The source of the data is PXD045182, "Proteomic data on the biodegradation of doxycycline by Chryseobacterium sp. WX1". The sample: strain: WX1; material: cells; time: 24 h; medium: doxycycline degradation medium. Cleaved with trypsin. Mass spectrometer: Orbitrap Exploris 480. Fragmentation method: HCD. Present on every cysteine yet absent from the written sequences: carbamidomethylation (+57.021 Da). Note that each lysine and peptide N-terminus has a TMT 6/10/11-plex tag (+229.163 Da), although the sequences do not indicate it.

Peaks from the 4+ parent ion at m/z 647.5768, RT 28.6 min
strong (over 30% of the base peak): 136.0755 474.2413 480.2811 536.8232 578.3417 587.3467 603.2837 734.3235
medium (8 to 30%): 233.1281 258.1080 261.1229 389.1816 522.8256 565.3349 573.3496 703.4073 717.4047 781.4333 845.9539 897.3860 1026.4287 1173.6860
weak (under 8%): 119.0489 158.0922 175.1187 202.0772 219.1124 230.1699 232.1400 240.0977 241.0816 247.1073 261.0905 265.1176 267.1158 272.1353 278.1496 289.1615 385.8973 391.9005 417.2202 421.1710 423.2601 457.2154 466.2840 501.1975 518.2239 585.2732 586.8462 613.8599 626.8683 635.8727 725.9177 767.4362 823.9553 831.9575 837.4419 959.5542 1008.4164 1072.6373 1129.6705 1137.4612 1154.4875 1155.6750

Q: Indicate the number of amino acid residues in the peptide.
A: Its length is 18 residues.

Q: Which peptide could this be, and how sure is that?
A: KEENLTPYQEYMEGQGGR (very strong, 99%)

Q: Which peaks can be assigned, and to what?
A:
587.3467  b6^2+
136.0755  immonium Y
474.2413  y5
734.3235  y7
578.3417  b6-H2O^2+
603.2837  y6
536.8232  b5^2+
480.2811  b4^2+
717.4047  b8^2+
845.9539  b10^2+
897.3860  y8
1026.4287  y9
1173.6860  b6
233.1281  internal PY-CO
781.4333  b9^2+
389.1816  internal PYQ
261.1229  internal PY
258.1080  internal QE
289.1615  y3
518.2239  internal PYQE
635.8727  b7^2+
423.2601  b3^2+
175.1187  y1
1072.6373  b5
585.2732  y6-H2O
158.0922  y1-NH3
626.8683  b7-H2O^2+
1154.4875  y10
261.0905  internal ME
1137.4612  y10-NH3
272.1353  y3-NH3
837.4419  b10-NH3^2+
417.2202  y4
230.1699  tag ion
457.2154  y5-NH3
959.5542  b4
240.0977  internal QE-H2O
1155.6750  b6-H2O
1008.4164  y9-H2O
421.1710  internal YQE
232.1400  y2

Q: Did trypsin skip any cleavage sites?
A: 1, namely after K1.

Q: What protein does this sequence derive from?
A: Gliding motility lipoprotein GldK (gldK, A0AAD0YZ93, Chryseobacterium indologenes), residues 141 to 158.

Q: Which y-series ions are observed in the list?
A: y1, y2, y3, y4, y5, y6, y7, y8, y9 and y10.